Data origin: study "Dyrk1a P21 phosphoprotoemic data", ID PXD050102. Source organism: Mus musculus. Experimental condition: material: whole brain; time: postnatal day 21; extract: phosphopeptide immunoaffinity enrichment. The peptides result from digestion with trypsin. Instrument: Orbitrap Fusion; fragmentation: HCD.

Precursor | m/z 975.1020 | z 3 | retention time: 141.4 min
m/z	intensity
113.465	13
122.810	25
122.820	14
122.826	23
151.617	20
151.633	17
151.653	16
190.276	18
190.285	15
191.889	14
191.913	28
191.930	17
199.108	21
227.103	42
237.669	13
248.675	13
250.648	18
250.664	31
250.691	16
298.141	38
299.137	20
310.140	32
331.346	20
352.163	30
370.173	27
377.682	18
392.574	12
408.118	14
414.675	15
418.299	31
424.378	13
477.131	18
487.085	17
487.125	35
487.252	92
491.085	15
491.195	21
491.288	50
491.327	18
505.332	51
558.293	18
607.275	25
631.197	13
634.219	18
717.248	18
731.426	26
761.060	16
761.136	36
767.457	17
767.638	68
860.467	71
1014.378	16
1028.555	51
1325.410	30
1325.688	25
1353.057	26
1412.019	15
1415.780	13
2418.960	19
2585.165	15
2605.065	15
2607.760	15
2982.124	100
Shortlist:
* (tmtpro)-LSPEEPAPEAPET(ph)PET(ph)PEAPGGSAV, 90%
Error: +1.9 ppm
Explained intensity: 30%
Bonds covered: 8 of 24
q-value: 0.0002
Measured neutral mass: 2922.284 Da
Ion assignments:
113.465	13	?
122.810	25	?
122.820	14	?
122.826	23	?
151.617	20	?
151.633	17	?
151.653	16	?
190.276	18	?
190.285	15	?
191.889	14	?
191.913	28	?
191.930	17	?
199.108	21	?
227.103	42	?
237.669	13	?
248.675	13	?
250.648	18	?
250.664	31	?
250.691	16	?
298.141	38	int. EPA
299.137	20	int. PGGS
310.140	32	?
331.346	20	?
352.163	30	?
370.173	27	int. PGGSA
377.682	18	?
392.574	12	?
408.118	14	int. PET(ph)
414.675	15	?
418.299	31	b(1)
424.378	13	?
477.131	18	?
487.085	17	?
487.125	35	?
487.252	92	y(6)
491.085	15	?
491.195	21	?
491.288	50	?
491.327	18	?
505.332	51	b(2)
558.293	18	y(7)
607.275	25	?
631.197	13	?
634.219	18	?
717.248	18	?
731.426	26	b(4)
761.060	16	?
761.136	36	?
767.457	17	?
767.638	68	?
860.467	71	b(5)
1014.378	16	?
1028.555	51	b(7)
1325.410	30	?
1325.688	25	b(10)
1353.057	26	?
1412.019	15	?
1415.780	13	?
2418.960	19	y(23)
2585.165	15	?
2605.065	15	?
2607.760	15	?
2982.124	100	?